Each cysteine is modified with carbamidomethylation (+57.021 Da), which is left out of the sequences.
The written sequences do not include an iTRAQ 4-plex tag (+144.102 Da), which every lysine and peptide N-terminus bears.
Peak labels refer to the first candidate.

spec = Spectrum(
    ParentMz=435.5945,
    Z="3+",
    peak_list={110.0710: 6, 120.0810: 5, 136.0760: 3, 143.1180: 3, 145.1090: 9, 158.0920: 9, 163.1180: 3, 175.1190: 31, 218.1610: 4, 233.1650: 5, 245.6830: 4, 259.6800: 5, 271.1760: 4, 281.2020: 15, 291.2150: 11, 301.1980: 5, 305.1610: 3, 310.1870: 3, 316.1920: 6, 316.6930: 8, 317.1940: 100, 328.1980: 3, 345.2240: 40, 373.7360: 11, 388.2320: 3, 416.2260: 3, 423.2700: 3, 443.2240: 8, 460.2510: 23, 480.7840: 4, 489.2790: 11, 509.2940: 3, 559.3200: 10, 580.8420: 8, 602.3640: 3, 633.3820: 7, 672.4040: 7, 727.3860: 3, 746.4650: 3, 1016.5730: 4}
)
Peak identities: 175.1190 -> y1, 345.2240 -> y3, 460.2510 -> y4, 559.3200 -> y5, 672.4040 -> y6, 259.6800 -> b2²⁺, 633.3820 -> b3, 317.1940 -> b3²⁺, 746.4650 -> b4, 373.7360 -> b4²⁺, 423.2700 -> b5²⁺, 480.7840 -> b6²⁺, 509.2940 -> b7²⁺, 158.0920 -> y1-NH3, 271.1760 -> y2-NH3, 328.1980 -> y3-NH3, 443.2240 -> y4-NH3, 218.1610 -> a1, 388.2320 -> KD internal, 145.1090 -> tag ion
Best candidate: TKDIVN(deam)GLR, firm
Chemical formula: C51[13C]6H101N15[15N]2O17; Precursor mass error: -6.6 ppm; Share of listed intensity explained: 72%; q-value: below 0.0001; Source protein: F-actin-capping protein subunit beta (Capzb, P47757); Residues: 236-244; Order not fixed by the main ion series: T1-K2

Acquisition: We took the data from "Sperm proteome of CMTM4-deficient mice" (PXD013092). Taxon: Mus musculus. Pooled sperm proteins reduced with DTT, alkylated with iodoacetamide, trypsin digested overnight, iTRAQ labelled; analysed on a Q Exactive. Experimental condition: material: sperm; itraq mix: Cmtm4 knockout and wild type. Protein digestion was performed with trypsin. Recorded on Q Exactive.